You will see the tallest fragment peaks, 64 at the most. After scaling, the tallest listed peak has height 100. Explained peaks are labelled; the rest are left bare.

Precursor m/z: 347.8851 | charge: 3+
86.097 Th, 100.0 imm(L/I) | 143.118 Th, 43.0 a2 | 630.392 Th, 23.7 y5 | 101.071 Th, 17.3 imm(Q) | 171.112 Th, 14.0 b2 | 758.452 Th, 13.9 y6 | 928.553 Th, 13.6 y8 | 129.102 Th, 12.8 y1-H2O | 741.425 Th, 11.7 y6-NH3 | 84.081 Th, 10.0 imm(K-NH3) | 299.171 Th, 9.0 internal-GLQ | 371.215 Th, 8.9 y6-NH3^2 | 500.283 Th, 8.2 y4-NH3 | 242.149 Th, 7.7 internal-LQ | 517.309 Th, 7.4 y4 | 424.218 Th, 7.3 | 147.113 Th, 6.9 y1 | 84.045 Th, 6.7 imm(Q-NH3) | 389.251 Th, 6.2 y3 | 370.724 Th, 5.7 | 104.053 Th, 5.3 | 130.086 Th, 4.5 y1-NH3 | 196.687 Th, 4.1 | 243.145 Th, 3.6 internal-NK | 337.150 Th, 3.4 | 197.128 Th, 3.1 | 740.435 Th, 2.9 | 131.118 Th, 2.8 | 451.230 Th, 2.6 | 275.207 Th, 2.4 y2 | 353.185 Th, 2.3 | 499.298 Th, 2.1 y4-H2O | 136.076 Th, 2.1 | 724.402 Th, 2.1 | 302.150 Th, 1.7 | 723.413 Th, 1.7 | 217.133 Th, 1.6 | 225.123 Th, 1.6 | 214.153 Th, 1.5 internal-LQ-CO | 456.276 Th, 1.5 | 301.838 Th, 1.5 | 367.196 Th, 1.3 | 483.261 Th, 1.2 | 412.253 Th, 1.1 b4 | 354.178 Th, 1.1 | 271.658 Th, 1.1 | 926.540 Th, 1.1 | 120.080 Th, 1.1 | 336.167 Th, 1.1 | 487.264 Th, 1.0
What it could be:
- LGLQIQNKK (0.99)
Modifications: none
Calculated mass: 1040.6342 Da
Precursor error: -0.7 ppm
Matched intensity: 84%
Source protein: Clustered mitochondria protein homolog (CLU1, A0A8S8ZTN5)
Location: 810-818
Protein's organism: Sordaria macrospora
Neutral mass: 1040.633 Da
Residues whose order the peaks leave open: none

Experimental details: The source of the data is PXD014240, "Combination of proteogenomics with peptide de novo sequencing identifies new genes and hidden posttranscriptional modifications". Organism: Sordaria macrospora. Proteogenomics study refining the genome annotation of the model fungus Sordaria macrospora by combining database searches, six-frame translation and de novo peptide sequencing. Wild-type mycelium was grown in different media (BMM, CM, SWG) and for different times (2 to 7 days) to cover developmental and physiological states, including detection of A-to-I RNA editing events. Sample conditions: strain: R19027 (wild type); genotype: wild type; genome: PRJNA391581; material: mycelium; time: 7 days; medium: BMM liquid medium; method: trypsin digestion, pH 8. Cleavage enzyme: trypsin.